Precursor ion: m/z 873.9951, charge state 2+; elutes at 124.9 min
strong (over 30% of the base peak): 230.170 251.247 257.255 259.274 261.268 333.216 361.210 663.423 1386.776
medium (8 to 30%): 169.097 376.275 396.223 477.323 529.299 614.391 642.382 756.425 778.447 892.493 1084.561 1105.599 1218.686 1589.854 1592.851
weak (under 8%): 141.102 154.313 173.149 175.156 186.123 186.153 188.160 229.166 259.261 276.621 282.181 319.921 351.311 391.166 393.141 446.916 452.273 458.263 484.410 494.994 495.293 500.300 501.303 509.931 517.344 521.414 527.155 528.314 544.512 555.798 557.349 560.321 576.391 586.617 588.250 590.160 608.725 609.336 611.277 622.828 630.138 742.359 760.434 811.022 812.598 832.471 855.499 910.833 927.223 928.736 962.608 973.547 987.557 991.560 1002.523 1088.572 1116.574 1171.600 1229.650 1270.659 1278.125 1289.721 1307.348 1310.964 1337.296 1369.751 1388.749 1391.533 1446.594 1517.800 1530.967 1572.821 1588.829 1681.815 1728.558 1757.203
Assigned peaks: y1 +K(tmt) = 376.275; y2 +T = 477.323; y3 +V = 576.391; y4 +S = 663.423; y5 +D = 778.447; y6 +N = 892.493; y7 +V = 991.560; y8 +N = 1105.599; y9 +I = 1218.686; y10 +A = 1289.721; y11 +P = 1386.776; b1 +(tmt)-M = 361.210; b2 +P = 458.263; b3 +A = 529.299; b4 +I = 642.382; b5 +N = 756.425; b6 +V = 855.499; b8 +ND = 1084.561; b9 +S = 1171.600; b10 +V = 1270.659; y5-H2O = 760.434; y7-H2O = 973.547; y8-NH3 = 1088.572; y11-NH3 = 1369.751; a1 = 333.216; a3 = 501.303; a4 = 614.391; int(PAI) = 282.181; int(PAIN) = 396.223; int(PAINV) = 495.293; int(PAINVN) = 609.336; cleaved tag = 230.170
Leading candidate: (tmt)-MPAINVNDSVTK(tmt) [0.99]
Mods: a TMT 6/10/11-plex tag on the N-terminus and a TMT 6/10/11-plex tag on K12 | Formula: C70[13C]8H133N17[15N]2O23S | Monoisotopic mass: 1745.9752 Da | Share of listed intensity explained: 53% | Cleavages seen: 11 of 11 | From protein: Adenosylhomocysteinase (MGAL_10B091492, A0A8B6DSL8) | Protein positions: 176-187 | Observed mass: 1745.976 Da | Stretches of unproven order: none

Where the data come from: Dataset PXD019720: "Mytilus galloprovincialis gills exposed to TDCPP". Species of origin: Mytilus galloprovincialis. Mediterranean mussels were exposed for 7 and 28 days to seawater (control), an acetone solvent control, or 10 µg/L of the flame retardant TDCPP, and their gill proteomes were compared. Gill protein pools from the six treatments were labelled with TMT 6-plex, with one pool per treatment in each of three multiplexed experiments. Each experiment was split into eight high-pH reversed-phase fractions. Sample conditions: run type: fraction series; material: gills; mixed conditions: control, solvent control (acetone) and TDCPP 10 µg/L at 7 and 28 days; extract: high pH reversed-phase peptide fraction; fraction: fraction 6. Peptides were generated by digestion with trypsin. Which instrument? LTQ Orbitrap Elite.